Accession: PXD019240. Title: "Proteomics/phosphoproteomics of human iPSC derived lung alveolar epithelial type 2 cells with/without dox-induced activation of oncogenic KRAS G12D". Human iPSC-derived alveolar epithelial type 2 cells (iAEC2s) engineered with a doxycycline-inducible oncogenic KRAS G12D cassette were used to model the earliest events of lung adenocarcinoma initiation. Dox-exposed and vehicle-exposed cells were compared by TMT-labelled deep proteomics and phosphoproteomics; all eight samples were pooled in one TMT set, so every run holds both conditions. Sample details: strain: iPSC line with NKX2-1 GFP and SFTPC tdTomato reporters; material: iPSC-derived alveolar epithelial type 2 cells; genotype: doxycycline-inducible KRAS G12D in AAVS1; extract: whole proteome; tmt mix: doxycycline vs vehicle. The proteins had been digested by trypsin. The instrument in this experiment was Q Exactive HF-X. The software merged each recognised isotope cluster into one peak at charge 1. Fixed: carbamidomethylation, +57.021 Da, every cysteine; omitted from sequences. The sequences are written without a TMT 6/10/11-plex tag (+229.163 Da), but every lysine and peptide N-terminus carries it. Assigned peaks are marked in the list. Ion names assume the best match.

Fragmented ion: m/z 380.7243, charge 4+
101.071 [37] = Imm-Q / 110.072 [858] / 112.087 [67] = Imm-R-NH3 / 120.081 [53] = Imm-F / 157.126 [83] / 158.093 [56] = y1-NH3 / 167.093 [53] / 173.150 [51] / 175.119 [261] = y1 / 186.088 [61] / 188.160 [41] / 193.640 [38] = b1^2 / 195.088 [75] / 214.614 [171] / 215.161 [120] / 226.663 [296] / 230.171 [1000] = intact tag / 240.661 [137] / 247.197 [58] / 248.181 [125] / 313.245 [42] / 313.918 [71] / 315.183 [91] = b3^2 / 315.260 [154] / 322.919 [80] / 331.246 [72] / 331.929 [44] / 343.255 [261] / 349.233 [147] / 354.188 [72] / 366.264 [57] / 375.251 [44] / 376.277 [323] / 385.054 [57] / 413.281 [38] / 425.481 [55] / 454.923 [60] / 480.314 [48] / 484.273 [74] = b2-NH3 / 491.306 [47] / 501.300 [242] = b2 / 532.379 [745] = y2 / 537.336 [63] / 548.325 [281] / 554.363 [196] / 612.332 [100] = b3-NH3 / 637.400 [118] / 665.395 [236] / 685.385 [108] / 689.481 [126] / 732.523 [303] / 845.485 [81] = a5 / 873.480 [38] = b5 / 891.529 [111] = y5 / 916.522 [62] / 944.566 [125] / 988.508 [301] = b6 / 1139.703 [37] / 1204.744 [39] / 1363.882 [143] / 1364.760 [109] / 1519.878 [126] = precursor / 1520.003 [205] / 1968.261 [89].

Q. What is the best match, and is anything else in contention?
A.
1) RDQPFDKR | 0.95

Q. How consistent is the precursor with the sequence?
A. Calculation gives m/z 380.7241, hence an error of +0.6 ppm.